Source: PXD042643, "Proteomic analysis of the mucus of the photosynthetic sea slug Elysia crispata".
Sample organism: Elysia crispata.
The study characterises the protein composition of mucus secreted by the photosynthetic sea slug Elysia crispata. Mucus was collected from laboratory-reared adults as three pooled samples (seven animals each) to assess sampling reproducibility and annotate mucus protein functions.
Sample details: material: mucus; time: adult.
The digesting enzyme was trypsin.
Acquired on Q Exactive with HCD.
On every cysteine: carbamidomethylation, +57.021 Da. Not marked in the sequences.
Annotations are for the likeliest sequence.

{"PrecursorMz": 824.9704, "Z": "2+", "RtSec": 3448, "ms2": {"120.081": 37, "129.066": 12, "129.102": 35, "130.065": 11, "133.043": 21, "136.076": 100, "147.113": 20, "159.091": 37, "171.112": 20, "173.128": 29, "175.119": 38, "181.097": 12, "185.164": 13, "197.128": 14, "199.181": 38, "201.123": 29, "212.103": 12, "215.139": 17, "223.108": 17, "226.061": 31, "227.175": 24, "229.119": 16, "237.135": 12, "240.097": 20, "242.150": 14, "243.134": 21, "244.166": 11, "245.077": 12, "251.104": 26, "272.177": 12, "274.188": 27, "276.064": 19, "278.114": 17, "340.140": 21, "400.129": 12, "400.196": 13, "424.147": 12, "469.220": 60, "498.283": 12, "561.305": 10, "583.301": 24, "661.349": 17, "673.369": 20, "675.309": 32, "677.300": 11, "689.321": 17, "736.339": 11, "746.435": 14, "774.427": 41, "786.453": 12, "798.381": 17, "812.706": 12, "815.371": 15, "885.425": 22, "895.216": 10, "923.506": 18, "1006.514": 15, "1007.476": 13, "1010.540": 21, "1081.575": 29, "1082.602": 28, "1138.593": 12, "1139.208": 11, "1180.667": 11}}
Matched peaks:
- 175.119: y1 +R
- 274.188: y2 +V
- 673.369: y6
- 786.453: y7 +L
- 923.506: y8 +H
- 1010.540: y9 +S
- 1081.575: y10 +A
- 227.175: b2 +LI
- 199.181: a2
Proposed sequence: LILEVASHLGENVVR (0.99)
Modifications: none
Explained intensity: 17%
Cleavages seen: 8 of 14
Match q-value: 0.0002
Protein match: ATP synthase subunit beta (RRG08_040714, A0AAE1BE41)
Protein positions: 90-104
Species: Elysia crispata
Neutral mass: 1647.926 Da